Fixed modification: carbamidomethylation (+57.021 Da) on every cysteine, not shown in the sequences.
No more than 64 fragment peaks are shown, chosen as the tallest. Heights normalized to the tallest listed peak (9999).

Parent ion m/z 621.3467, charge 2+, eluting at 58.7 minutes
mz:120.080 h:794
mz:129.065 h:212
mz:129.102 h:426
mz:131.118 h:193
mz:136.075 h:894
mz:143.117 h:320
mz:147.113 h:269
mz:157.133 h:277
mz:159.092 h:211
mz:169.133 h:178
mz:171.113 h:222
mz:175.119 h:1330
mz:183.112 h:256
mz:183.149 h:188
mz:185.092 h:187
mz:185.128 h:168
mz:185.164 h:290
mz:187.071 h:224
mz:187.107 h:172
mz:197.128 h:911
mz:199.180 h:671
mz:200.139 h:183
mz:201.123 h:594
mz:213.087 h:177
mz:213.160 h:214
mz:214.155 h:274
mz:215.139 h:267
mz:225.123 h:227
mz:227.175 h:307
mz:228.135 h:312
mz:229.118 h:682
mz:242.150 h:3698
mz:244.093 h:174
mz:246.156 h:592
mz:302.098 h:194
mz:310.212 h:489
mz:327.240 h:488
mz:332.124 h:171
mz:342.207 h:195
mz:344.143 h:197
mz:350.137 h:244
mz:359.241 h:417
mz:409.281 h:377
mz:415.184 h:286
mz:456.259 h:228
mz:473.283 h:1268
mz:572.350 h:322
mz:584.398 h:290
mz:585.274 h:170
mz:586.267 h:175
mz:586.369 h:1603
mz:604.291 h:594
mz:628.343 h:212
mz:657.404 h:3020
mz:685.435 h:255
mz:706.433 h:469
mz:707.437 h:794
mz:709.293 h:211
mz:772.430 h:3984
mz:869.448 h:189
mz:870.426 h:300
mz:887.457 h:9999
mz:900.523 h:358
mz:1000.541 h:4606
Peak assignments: y1 +R (175.119); y2 +A (246.156); y3 +L (359.241); y4 +N (473.283); y5 +L (586.369); y6 +A (657.404); y7 +D (772.430); y8 +D (887.457); y9 +I (1000.541); b2 +AG (129.065); b3 +L (242.150); y4-NH3 (456.259); y8-H2O (869.448); y8-NH3 (870.426); a3 (214.155); internal GL-CO (143.117); internal AL-CO (157.133); internal GL (171.113); internal AL (185.128); internal DA (187.071); internal LI-CO (199.180); internal LN-CO (200.139); internal ID-CO (201.123); internal LI (227.175); internal LN (228.135); internal ID (229.118); internal DDA (302.098); internal IDD (344.143); internal IDDA (415.184)
Assignment: AGLIDDALNLAR
Probability correct: 50%
Next best: AGLLDDALNLAR (confidence 50%)
These differ only by I and L, which have the same mass.
Measured neutral mass: 1240.679 Da

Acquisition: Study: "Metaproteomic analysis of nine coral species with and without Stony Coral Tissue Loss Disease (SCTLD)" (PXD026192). Proteins were digested with trypsin. The experiment used Orbitrap Fusion Lumos as its mass spectrometer.